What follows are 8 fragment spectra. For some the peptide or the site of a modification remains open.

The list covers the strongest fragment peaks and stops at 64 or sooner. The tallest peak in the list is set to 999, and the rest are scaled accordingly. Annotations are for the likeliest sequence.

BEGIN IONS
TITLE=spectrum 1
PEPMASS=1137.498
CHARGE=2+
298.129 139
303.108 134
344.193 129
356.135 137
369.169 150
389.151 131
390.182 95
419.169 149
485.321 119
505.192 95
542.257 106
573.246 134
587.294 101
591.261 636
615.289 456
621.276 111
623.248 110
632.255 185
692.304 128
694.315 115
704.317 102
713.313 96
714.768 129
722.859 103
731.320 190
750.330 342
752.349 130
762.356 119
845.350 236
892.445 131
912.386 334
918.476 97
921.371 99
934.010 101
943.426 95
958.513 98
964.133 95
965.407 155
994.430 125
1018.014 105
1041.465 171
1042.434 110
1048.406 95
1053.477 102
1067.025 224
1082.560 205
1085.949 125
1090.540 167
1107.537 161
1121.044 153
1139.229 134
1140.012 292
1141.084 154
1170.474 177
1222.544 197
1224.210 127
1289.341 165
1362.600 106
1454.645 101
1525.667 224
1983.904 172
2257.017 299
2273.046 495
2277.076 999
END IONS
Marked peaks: 303.108 -> b3; 356.135 -> b4-H2O; 389.151 -> y3-NH3; 587.294 -> a6; 591.261 -> y5; 615.289 -> b6; 692.304 -> y6; 731.320 -> y7-H2O; 845.350 -> b8; 912.386 -> y8; 1362.600 -> b12; 1525.667 -> b13
Ranked matches:
1. AAC[+57.0215]AQLN[+0.9840]DFLQEYGTQGC[+57.0215]QV 0.60
2. AAC[+57.0215]AQLNDFLQ[+0.9840]EYGTQGC[+57.0215]QV 0.15
3. none of these 0.25
Positional isomers that this scan does not fully resolve.
Precursor neutral mass: 2272.981 Da

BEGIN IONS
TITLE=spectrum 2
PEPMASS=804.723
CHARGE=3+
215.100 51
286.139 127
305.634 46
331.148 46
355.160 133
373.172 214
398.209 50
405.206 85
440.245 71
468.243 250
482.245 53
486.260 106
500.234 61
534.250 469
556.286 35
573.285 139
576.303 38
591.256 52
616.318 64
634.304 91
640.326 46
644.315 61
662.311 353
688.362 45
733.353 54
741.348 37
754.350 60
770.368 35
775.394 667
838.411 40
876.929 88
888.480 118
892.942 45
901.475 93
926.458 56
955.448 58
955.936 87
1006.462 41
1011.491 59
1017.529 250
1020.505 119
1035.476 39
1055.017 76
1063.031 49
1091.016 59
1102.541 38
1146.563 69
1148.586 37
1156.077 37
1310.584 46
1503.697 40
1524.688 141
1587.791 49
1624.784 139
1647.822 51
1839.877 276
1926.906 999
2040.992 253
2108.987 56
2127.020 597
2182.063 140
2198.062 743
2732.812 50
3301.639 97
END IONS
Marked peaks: 215.100 -> b2; 286.139 -> b3; 355.160 -> b4-H2O; 373.172 -> b4; 405.206 -> y3; 468.243 -> b5-H2O; 486.260 -> b5; 500.234 -> internal LQEE; 534.250 -> y4; 573.285 -> b6; 662.311 -> y5; 733.353 -> y19+++; 770.368 -> b8-H2O; 775.394 -> y6; 876.929 -> y14++; 888.480 -> y7; 901.475 -> b9; 955.448 -> y16-NH3++; 1011.491 -> b10-H2O; 1017.529 -> y8; 1020.505 -> y17++; 1055.017 -> y18-H2O++; 1091.016 -> y19-NH3++; 1524.688 -> b14; 1624.784 -> y13; 1839.877 -> y15; 1926.906 -> y16; 2108.987 -> y18-H2O; 2127.020 -> y18; 2198.062 -> y19
Ranked matches:
1. DVASLSSQLQDTQELLQEETR with a sodium ion in place of a proton (+21.982 Da); the site is not settled 0.90
Species: Homo sapiens | Precursor neutral mass: 2411.147 Da

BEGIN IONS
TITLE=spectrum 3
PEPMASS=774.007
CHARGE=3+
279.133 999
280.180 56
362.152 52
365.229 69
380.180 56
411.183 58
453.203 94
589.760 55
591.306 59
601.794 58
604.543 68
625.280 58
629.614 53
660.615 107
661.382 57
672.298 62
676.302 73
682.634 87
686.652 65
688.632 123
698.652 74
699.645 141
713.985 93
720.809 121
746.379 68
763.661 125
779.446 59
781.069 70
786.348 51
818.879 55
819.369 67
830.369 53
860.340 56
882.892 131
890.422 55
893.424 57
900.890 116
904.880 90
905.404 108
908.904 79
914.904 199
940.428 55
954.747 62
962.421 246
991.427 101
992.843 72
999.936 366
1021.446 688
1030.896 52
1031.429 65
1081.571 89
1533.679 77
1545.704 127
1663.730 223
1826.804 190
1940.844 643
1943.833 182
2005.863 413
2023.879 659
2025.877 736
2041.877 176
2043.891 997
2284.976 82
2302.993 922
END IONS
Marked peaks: 279.133 -> y2; 365.229 -> internal VHK; 380.180 -> y3; 591.306 -> b5-H2O; 746.379 -> b6; 904.880 -> b15-H2O++; 962.421 -> b16-NH3++; 1021.446 -> b17++; 1031.429 -> y17-NH3++; 1663.730 -> b14; 1826.804 -> b15; 1940.844 -> b16; 2023.879 -> b17-H2O; 2041.877 -> b17
Ranked matches:
1. QIHMVHKPDDDTDMYNTPY 0.45
2. none of these 0.55
Precursor neutral mass: 2318.999 Da

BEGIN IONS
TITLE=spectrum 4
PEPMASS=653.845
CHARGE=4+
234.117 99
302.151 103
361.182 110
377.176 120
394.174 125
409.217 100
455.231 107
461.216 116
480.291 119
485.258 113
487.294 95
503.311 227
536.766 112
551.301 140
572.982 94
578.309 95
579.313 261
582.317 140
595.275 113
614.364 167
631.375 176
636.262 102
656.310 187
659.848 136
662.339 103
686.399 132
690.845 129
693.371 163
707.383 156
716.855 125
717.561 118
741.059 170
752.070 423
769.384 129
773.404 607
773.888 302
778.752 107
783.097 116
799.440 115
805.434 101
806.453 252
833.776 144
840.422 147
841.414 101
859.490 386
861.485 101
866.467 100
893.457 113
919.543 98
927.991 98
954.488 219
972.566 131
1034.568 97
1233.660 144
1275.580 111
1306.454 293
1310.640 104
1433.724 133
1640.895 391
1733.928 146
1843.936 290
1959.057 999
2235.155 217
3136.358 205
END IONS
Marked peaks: 234.117 -> a2; 361.182 -> b3; 409.217 -> internal ASHI; 503.311 -> y4; 551.301 -> y9++; 582.317 -> b11-NH3++; 631.375 -> y5; 656.310 -> b6; 716.855 -> y12++; 769.384 -> b7; 773.404 -> y13++; 840.422 -> b8; 859.490 -> y7; 954.488 -> b9; 972.566 -> y8; 1640.895 -> y14-H2O; 1843.936 -> y16; 2235.155 -> y20-NH3
Ranked matches:
1. NFVASHIANILN[+0.9840]SEELDIQDLKK 0.95
Molecular formula: C115H186N30O39 | Cleavages seen: 12 of 22 | Species: Homo sapiens | Precursor neutral mass: 2611.351 Da

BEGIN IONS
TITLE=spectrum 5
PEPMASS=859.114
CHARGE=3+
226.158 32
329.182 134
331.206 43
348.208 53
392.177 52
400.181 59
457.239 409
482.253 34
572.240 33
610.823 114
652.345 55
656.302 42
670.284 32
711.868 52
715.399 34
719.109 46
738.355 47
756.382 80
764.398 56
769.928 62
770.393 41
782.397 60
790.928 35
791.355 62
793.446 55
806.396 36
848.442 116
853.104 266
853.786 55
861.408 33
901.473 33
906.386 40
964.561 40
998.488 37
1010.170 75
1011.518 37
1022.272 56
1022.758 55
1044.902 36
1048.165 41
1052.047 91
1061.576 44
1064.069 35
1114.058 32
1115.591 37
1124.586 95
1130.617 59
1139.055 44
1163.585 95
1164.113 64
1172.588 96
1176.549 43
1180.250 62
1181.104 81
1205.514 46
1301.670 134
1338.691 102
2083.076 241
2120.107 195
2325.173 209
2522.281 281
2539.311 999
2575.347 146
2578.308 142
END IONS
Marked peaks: 329.182 -> b3; 457.239 -> b4; 738.355 -> b7-H2O; 793.446 -> y7; 853.104 -> p-H2O+++; 901.473 -> y17-H2O++; 1011.518 -> y19++; 1172.588 -> y22-NH3++; 1181.104 -> y22++
Ranked matches:
1. TLNQPDSQLQLTTGN[+0.9840]GLFLSEGLK 0.15
2. TLNQPDSQ[+0.9840]LQLTTGNGLFLSEGLK 0.10
3. none of these 0.75
Positional isomers that this scan does not fully resolve.
Precursor neutral mass: 2574.320 Da

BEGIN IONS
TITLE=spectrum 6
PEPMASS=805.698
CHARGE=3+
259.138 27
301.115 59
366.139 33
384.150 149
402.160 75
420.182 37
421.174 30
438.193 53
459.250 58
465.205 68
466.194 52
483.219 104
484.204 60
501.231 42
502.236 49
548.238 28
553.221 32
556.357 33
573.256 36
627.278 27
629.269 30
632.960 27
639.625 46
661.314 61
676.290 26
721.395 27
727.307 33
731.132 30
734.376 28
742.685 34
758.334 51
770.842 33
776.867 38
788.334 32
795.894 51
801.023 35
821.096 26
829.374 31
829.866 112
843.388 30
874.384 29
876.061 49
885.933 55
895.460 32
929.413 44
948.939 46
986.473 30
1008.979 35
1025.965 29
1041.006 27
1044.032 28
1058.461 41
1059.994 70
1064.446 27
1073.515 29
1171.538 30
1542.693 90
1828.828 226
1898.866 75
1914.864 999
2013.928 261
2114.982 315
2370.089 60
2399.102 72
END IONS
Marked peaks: 301.115 -> b3; 384.150 -> b4-H2O; 402.160 -> b4; 459.250 -> y3; 465.205 -> y7++; 483.219 -> b5-H2O; 484.204 -> b5-NH3; 501.231 -> b5; 627.278 -> b7-H2O; 661.314 -> y5; 829.374 -> y13++; 929.413 -> y7; 948.939 -> y16-H2O++; 1058.461 -> b11; 1171.538 -> y9; 1542.693 -> y12; 1914.864 -> y16; 2013.928 -> y17; 2114.982 -> y18
Ranked matches:
1. N[+0.9840]GQTVSGLDANWLEHMSDHFR 0.90
2. NGQ[+0.9840]TVSGLDANWLEHMSDHFR 0.10
Positional isomers that this scan does not fully resolve.
Molecular formula: C103H151N31O35S | Cleavages seen: 10 of 20 | Species: Homo sapiens | Precursor neutral mass: 2414.072 Da

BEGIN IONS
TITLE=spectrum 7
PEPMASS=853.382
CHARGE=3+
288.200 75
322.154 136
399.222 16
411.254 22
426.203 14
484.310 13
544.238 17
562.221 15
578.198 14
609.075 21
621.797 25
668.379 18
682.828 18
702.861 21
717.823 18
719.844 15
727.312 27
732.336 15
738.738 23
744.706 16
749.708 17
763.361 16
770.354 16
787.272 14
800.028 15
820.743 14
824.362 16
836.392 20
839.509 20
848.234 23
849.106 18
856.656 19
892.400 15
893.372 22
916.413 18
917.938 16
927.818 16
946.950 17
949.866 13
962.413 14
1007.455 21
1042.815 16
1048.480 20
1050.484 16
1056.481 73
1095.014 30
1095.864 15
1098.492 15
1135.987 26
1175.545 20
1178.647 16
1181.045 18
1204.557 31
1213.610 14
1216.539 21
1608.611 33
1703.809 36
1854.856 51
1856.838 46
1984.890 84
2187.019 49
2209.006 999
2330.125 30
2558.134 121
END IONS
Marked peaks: 288.200 -> y2; 322.154 -> a2; 621.797 -> y10++; 727.312 -> b12++; 892.400 -> y15++; 893.372 -> y7; 1056.481 -> y18++; 1135.987 -> b19++; 1854.856 -> y16; 2209.006 -> y19; 2558.134 -> p
Ranked matches:
1. YWPQEAGEYAVHVLC[+57.0215]NSEDIR + a sodium ion in place of a proton (+21.982 Da) (site open) 0.40
2. none of these 0.60
Precursor neutral mass: 2557.124 Da

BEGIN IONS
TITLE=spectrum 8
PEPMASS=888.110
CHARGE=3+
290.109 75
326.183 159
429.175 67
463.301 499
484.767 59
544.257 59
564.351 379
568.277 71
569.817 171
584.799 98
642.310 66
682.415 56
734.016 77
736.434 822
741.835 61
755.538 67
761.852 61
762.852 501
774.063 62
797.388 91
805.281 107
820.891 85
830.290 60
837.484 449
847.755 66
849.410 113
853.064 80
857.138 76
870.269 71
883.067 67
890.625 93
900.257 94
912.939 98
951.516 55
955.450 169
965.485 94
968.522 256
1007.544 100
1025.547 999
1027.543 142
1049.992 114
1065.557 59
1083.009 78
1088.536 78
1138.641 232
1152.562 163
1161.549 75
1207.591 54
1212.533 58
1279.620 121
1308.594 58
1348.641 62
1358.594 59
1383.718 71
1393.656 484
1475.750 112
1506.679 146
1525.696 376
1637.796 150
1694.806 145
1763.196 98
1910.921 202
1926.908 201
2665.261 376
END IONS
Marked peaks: 326.183 -> y3; 429.175 -> internal GEQN; 463.301 -> b4; 484.767 -> y9++; 564.351 -> b5; 569.817 -> y11++; 736.434 -> y7; 762.852 -> b14++; 837.484 -> y8; 849.410 -> y16++; 955.450 -> b18-NH3++; 965.485 -> b9; 968.522 -> y9; 1007.544 -> y10-H2O; 1025.547 -> y10; 1049.992 -> y20++; 1138.641 -> y11; 1279.620 -> b12; 1383.718 -> y13; 1393.656 -> b13; 1506.679 -> b14-H2O; 1637.796 -> b15; 1694.806 -> b16; 1926.908 -> b18
Ranked matches:
1. HLIVTPSGC[+57.0215]GEQNMIGMTPTVIAVH 0.90
Molecular formula: C114H188N32O35S3 | Cleavages seen: 11 of 24 | Species: Homo sapiens | Precursor neutral mass: 2661.308 Da

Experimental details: The sample was obtained from Homo sapiens. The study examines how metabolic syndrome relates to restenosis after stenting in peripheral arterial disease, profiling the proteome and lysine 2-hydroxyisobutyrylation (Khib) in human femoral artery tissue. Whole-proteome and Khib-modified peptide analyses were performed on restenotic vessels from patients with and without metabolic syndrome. enzyme=trypsin. The mass spectrometer was timsTOF Pro. The peak lists were processed by MaxQuant, which moves fragments of known charge to their 1+ m/z.